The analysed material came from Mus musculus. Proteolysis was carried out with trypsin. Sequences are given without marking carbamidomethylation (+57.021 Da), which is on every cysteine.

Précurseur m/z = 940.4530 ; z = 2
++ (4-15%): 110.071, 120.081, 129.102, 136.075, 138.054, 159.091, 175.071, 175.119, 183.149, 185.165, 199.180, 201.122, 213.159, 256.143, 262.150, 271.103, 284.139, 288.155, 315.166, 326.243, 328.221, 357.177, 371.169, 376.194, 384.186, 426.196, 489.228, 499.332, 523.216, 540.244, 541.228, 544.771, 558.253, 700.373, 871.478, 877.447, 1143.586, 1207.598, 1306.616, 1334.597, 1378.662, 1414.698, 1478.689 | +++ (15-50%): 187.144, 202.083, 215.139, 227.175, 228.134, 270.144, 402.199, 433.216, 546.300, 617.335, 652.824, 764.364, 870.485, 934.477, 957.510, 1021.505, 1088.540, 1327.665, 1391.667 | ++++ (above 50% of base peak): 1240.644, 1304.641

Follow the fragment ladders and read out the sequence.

For precursor m/z 940.4530 and charge 2+: neutral mass 1878.891 Da.

The y-ion series, read from the C-terminus, with a start of 19.018 (water plus a proton):
y1 175.119: +156.101 = R
y2 262.150: +87.031 = S
y3 376.194: +114.044 = N
y4 433.216: +57.022 = G
y5 546.300: +113.084 = L/I
y6 617.335: +71.035 = A
y7 764.364: +147.029 = M(+15.99)
y8 877.447: +113.083 = L/I
y9 934.477: +57.030 = G
y10 1021.505: +87.028 = S
y11 1207.598: +186.093 = W
y12 1304.641: +97.043 = P
y13 1391.667: +87.026 = S
y14 1478.689: +87.022 = S
Remaining mass between the last y ion and MH+: 401.21 = an unassigned stretch

We read the b series from the N-terminus, starting from a proton (1.007):
b2 175.071: +174.064 = a mass that would fit S + S
b3 288.155: +113.084 = L/I
b4 402.199: +114.044 = N
b5 489.228: +87.029 = S
b(n) 1334.597: +845.369 = an unassigned stretch

These steps get as far as {174.064}LNSSPWSGLM[Oxidation]ALGNSR, leaving the gaps open. Leu and Ile weigh the same, so both are written L.

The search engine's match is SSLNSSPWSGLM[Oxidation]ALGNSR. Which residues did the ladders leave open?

SS accounts for the 174.064 gap (calc. 174.064).
The whole peptide comes to 1878.889 Da, against 1878.891 measured.

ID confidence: firm
Explained peaks:
1240.644,y12-CH4SO
1304.641,y12
433.216,y4
1021.505,y10
934.477,y9
270.144,b3-H2O
617.335,y6
652.824,y12²⁺
957.510,y10-CH4SO
228.134,int(LN)
1327.665,y13-CH4SO
202.083,int(NS)
546.300,y5
764.364,y7
1391.667,y13
402.199,b4
175.119,y1
1207.598,y11
284.139,int(PW)
877.447,y8
1478.689,y14
315.166,int(SLN)
262.150,y2
1143.586,y11-CH4SO
1414.698,y14-CH4SO
371.169,int(SPW)
256.143,int(PW-CO)
175.071,b2
288.155,b3
558.253,b6-H2O
384.186,b4-H2O
1306.616,a13
1334.597,b13
201.122,int(SL)
700.373,y7-CH4SO
376.194,y3
489.228,b5
159.091,imm W